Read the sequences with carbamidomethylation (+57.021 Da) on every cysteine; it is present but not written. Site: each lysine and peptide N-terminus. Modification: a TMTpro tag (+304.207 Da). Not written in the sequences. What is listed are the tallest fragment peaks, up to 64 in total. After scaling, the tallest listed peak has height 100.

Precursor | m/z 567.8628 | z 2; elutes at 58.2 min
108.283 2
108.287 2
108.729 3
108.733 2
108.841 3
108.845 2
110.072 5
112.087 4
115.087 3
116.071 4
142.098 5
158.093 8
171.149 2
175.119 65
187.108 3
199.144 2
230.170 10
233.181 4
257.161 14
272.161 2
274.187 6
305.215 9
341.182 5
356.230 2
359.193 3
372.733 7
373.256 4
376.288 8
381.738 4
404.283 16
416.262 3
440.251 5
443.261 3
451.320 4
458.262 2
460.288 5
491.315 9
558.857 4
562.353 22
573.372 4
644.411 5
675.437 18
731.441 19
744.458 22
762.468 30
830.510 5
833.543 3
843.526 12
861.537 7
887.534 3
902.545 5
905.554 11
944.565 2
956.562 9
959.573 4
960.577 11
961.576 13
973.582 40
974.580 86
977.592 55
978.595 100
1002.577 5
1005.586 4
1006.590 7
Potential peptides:
1) VSALSVVR (prob. 0.99)
Elemental formula: C44[13C]7H92N12[15N]2O14; Bond coverage: 7 of 7; Species: Homo sapiens; Observed mass: 1133.711 Da; Order not shown by the fragments: none
Marked peaks:
108.283 2 ?
108.287 2 ?
108.729 3 ?
108.733 2 ?
108.841 3 ?
108.845 2 ?
110.072 5 ?
112.087 4 imm(R-NH3)
115.087 3 ?
116.071 4 ?
142.098 5 ?
158.093 8 y1-NH3
171.149 2 ?
175.119 65 y1
187.108 3 ?
199.144 2 ?
230.170 10 ?
233.181 4 ?
257.161 14 y2-NH3
272.161 2 internal SAL
274.187 6 y2
305.215 9 cleaved tag
341.182 5 ?
356.230 2 y3-NH3
359.193 3 internal SALS
372.733 7 ?
373.256 4 y3
376.288 8 a1
381.738 4 ?
404.283 16 b1
416.262 3 ?
440.251 5 ?
443.261 3 y4-NH3
451.320 4 ?
458.262 2 ?
460.288 5 y4
491.315 9 b2
558.857 4 parent-H2O++
562.353 22 b3
573.372 4 y5
644.411 5 y6
675.437 18 b4
731.441 19 y7
744.458 22 b5-H2O
762.468 30 b5
830.510 5 ?
833.543 3 a6
843.526 12 b6-H2O
861.537 7 b6
887.534 3 ?
902.545 5 ?
905.554 11 ?
944.565 2 ?
956.562 9 ?
959.573 4 ?
960.577 11 ?
961.576 13 ?
973.582 40 ?
974.580 86 ?
977.592 55 ?
978.595 100 ?
1002.577 5 ?
1005.586 4 ?
1006.590 7 ?

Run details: Conditions of this sample: organism: Homo sapiens; influenza A virus; strain: A549; material: cells; fraction: F14. The protease here was trypsin. Acquired with HCD fragmentation.